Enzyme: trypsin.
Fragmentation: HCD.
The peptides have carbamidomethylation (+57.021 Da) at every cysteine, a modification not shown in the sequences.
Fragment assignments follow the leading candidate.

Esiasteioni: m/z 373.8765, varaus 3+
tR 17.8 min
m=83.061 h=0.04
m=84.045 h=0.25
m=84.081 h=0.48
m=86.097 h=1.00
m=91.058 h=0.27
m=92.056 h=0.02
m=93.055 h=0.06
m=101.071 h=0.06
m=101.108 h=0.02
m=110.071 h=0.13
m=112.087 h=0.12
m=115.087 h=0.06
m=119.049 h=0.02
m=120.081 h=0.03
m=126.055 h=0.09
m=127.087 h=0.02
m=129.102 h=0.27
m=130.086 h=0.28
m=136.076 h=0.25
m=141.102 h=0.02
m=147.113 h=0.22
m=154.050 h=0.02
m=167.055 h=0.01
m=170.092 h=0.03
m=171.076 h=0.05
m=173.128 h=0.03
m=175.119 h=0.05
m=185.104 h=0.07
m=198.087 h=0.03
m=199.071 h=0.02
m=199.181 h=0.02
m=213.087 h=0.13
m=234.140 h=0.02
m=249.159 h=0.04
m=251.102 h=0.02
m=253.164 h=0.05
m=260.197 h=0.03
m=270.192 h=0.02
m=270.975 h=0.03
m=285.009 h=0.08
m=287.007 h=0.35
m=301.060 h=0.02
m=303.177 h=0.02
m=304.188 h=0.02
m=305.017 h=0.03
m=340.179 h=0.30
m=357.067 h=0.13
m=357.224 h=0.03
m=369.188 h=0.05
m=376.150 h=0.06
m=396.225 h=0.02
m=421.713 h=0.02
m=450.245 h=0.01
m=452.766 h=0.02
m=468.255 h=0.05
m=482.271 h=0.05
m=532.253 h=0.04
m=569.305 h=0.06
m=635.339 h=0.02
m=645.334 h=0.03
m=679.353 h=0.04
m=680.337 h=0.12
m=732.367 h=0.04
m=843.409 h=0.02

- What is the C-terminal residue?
  The residue is lysine (K).

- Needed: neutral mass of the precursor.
  1118.608 Da, from (m/z − 1.00728) × 3.

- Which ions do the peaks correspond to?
  147.113 y1; 260.197 y2; 635.339 y5; 396.225 y6++; 452.766 y7++; 129.102 y1-H2O; 130.086 y1-NH3; 198.087 b2-H2O; 199.071 b2-NH3; 468.255 b4-NH3; 234.140 b4-H2O++; 679.353 b6-H2O; 680.337 b6-NH3; 340.179 b6-H2O++; 421.713 b7-H2O++; 101.071 a1; 213.087 PD internal; 270.192 LR internal; 357.224 SLR internal; 369.188 RPD internal; 376.150 PDY internal; 482.271 LRPD internal; 532.253 RPDY internal; 84.045 imm. Q-NH3; 84.081 imm. K-NH3; 86.097 imm. L/I; 101.108 imm. K; 112.087 imm. R-NH3; 136.076 imm. Y

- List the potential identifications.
  * QSLRPDYIK (confidence 0.99)

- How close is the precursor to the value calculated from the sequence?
  The calculated m/z comes out at 373.8767, for an error of -0.7 ppm.